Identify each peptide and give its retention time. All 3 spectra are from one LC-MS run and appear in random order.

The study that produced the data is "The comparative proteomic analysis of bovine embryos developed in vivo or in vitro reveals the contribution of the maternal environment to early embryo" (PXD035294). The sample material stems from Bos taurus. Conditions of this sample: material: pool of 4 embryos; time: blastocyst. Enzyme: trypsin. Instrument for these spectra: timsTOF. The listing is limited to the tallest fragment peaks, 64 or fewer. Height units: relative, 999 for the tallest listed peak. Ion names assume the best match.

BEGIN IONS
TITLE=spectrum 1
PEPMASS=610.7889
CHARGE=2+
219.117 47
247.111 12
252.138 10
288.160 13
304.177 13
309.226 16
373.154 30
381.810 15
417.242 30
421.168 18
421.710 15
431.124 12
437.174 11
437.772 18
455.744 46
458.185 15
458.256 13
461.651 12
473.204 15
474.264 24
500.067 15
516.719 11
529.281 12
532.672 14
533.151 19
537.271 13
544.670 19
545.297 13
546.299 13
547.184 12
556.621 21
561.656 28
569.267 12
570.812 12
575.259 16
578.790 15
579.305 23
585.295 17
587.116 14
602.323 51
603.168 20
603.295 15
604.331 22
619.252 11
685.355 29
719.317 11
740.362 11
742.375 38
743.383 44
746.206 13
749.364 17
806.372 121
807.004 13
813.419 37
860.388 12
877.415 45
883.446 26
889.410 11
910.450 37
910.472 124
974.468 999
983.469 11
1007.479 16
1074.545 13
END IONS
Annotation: 417.242 (y3 +LER), 474.264 (y4 +G), 545.297 (y5 +A), 602.323 (y6 +G), 749.364 (y7 +M(ox)), 806.372 (y8 +G), 877.415 (y9 +A), 974.468 (y10 +P), 537.271 (y11(2+) +V), 247.111 (b2 +M(ox)V), 619.252 (b6), 585.295 (y6-NH3), 685.355 (y7-CH4SO), 742.375 (y8-CH4SO), 813.419 (y9-CH4SO), 860.388 (y9-NH3), 910.472 (y10-CH4SO), 219.117 (a2), 578.790 (prec-CH4SO(2+)), 373.154 (PAGM(ox) internal)
Likeliest peptide: M(ox)VPAGM(ox)GAGLER
ID confidence: 0.99
Alternative assignments: -
RT (min): 17.3

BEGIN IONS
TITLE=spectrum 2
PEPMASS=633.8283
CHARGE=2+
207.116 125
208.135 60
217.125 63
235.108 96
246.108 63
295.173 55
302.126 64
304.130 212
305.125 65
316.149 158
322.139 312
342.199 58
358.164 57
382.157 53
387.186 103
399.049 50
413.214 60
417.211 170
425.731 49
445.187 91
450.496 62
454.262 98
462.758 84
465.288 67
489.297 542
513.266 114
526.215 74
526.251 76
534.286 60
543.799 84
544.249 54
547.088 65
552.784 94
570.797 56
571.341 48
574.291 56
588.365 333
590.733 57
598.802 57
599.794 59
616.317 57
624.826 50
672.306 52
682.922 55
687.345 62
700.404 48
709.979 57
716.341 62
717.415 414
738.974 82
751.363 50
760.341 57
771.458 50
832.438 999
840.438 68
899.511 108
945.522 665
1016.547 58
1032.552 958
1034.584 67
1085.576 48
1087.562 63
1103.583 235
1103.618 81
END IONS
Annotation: 489.297 (y4), 588.365 (y5 +V), 717.415 (y6 +E), 832.438 (y7 +D), 945.522 (y8 +L), 1032.552 (y9 +S), 1103.583 (y10 +A), 235.108 (b2 +YA), 322.139 (b3 +S), 571.341 (y5-NH3), 1085.576 (y10-H2O), 304.130 (b3-H2O), 417.211 (b4-H2O), 760.341 (b7-H2O), 207.116 (a2), 624.826 (prec-H2O(2+)), 316.149 (SLD internal), 342.199 (EVL internal), 387.186 (ASLD internal)
Likeliest peptide: YASLDEVLQTK
ID confidence: 0.99
Alternative assignments: -
RT (min): 55.4

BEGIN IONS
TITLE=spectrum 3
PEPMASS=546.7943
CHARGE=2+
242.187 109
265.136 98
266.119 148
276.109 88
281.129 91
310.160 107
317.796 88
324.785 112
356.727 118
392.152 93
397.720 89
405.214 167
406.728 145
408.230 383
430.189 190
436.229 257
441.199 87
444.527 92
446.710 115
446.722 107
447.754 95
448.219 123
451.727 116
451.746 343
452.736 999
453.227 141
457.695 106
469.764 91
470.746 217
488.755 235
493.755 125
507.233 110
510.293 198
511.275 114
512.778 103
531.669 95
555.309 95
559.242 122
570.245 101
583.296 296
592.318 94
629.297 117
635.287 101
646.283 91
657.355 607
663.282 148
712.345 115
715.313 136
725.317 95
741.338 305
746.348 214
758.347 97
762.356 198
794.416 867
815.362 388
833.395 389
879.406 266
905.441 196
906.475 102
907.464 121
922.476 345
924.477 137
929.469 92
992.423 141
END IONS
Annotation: 510.293 (y4), 657.355 (y5 +F), 794.416 (y6 +H), 397.720 (y6(2+)), 922.476 (y7 +Q), 511.275 (y8(2+) +V), 436.229 (b4), 583.296 (b5 +F), 746.348 (b6 +Y), 833.395 (b7 +S), 242.187 (y2-H2O), 905.441 (y7-NH3), 452.736 (y7-H2O(2+)), 453.227 (y7-NH3(2+))
Likeliest peptide: AVQHFYSIK
ID confidence: 0.99
Alternative assignments: -
RT (min): 21.1